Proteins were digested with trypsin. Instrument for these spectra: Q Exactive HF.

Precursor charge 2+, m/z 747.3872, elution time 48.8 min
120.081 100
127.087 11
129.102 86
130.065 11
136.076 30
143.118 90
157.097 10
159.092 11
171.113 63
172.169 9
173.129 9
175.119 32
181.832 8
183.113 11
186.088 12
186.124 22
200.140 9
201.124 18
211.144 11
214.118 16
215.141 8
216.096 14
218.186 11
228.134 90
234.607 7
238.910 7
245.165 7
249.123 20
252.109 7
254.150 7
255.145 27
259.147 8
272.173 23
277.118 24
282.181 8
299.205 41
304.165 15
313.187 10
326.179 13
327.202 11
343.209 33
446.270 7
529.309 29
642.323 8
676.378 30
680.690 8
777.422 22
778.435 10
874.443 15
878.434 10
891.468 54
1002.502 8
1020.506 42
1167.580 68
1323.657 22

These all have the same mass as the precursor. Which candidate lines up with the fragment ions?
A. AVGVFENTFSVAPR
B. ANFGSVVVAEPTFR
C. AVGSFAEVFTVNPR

It is A, AVGVFENTFSVAPR.

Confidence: highly likely, 90%
Assignments:
175.12: y1
272.17: y2
343.21: y3
529.31: y5
676.38: y6
777.42: y7
891.47: y8
1020.51: y9
1167.58: y10
1323.66: y12
171.11: b2
228.13: b3
327.20: b4
255.15: y2-NH3
326.18: y3-NH3
874.44: y8-NH3
1002.50: y9-H2O
143.12: a2
200.14: a3
299.21: a4
129.10: int VG-CO
157.10: int VG
216.10: int NT
249.12: int TF
277.12: int FE
304.17: int GVF
120.08: F immonium